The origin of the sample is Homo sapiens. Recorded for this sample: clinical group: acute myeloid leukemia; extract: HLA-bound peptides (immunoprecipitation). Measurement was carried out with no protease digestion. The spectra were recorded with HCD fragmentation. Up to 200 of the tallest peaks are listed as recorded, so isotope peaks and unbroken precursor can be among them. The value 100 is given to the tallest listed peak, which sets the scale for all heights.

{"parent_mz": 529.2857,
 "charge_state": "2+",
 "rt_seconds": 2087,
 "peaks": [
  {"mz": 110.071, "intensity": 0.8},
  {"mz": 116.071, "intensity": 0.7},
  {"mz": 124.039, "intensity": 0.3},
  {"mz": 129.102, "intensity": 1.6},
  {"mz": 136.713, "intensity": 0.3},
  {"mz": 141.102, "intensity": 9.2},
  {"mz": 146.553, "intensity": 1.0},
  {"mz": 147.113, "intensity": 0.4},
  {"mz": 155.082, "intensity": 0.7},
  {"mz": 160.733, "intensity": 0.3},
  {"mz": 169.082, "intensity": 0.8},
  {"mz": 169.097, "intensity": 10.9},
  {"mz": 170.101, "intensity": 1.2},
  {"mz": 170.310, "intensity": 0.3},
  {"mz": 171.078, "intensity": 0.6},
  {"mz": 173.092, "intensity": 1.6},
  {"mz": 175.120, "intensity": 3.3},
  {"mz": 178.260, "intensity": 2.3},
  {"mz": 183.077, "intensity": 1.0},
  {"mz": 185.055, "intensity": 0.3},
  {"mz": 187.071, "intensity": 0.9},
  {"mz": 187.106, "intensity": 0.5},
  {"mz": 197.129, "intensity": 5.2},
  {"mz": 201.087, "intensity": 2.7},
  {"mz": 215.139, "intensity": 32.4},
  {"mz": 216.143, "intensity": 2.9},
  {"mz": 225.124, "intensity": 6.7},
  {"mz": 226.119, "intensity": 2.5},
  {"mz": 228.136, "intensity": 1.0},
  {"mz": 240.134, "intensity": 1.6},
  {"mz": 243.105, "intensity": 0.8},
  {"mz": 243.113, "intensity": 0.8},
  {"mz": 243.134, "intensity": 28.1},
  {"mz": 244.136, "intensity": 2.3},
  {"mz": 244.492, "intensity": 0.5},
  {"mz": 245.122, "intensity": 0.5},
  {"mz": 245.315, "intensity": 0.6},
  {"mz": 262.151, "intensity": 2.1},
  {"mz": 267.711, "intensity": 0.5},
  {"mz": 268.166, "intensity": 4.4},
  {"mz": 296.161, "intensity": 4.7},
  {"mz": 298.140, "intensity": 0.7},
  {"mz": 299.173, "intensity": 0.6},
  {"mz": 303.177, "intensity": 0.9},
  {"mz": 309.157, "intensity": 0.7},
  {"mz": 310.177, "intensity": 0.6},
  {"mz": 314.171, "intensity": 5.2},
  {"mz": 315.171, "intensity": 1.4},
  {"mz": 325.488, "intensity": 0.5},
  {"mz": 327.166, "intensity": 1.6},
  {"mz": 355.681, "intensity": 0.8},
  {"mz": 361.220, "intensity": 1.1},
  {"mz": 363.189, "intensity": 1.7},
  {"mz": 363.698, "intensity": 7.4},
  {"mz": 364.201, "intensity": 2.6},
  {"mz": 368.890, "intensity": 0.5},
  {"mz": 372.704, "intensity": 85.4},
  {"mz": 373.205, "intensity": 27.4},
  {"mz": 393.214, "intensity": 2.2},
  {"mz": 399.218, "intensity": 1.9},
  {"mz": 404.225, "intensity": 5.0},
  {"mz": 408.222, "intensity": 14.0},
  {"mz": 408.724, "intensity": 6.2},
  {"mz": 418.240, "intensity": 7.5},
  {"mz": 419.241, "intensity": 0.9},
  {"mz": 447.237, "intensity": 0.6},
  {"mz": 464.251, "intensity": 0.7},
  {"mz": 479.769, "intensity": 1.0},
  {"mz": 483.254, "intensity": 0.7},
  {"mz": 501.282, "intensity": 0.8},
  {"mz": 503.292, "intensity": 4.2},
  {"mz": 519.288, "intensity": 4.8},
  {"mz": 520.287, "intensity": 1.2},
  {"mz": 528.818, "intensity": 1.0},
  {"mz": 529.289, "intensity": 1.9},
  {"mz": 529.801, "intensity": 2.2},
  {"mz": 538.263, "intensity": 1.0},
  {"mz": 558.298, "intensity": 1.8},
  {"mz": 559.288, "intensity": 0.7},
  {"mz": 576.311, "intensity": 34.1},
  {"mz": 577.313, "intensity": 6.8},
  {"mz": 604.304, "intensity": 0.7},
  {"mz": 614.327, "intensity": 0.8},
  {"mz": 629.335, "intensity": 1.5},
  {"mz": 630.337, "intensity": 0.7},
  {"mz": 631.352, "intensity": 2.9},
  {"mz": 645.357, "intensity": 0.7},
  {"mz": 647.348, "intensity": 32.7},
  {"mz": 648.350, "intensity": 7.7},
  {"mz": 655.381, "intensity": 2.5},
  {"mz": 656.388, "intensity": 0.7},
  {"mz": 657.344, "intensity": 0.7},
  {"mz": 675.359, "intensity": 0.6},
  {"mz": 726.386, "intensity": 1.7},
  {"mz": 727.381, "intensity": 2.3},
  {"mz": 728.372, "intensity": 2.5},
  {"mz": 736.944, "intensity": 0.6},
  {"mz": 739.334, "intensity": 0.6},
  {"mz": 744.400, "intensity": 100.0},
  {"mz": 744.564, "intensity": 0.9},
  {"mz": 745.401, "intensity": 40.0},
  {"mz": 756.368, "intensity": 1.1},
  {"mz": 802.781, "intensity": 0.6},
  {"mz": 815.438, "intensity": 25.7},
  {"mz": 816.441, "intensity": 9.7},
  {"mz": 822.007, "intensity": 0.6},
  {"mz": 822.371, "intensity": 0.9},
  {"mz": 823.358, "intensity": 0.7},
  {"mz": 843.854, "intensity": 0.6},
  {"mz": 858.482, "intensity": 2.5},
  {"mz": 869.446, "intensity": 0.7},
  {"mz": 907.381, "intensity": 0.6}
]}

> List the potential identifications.
1. ELAPAGTGVSR	99%

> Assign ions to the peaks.
744.40  y8
372.70  y8++
745.40  y8 isotope
576.31  y6
647.35  y7
215.14  a2
243.13  b2
373.21  y8++ isotope
815.44  y9
408.22  y9++
169.10  int AP
816.44  y9 isotope
141.10  int AP-CO
648.35  y7 isotope
418.24  y4
363.70  y8-H2O++
577.31  y6 isotope
225.12  b2-H2O
408.72  y9++ isotope
314.17  b3
519.29  y5
296.16  b3-H2O
175.12  y1
216.14  a2 isotope
364.20  y8-H2O++ isotope
226.12  int PAG
727.38  y8-NH3
244.14  b2 isotope
393.21  b4-H2O
262.15  y2
529.29  p++
399.22  y9-H2O++
558.30  y6-H2O
726.39  y8-H2O
327.17  int PAGT
240.13  int APA
629.34  y7-H2O
315.17  b3 isotope
520.29  y5 isotope
170.10  int AP isotope
361.22  y3
419.24  y4 isotope
501.28  y5-H2O
559.29  y6-NH3
464.25  b5-H2O
630.34  y7-H2O isotope
483.25  int PAGTGV
245.12  y2-NH3
Likely co-fragmented peptide: EALNQVTQR, 2+, precursor 529.78. Ions: b2 201.09, y2 303.18, y3 404.23, y4 503.29, y5 631.35, y7 858.48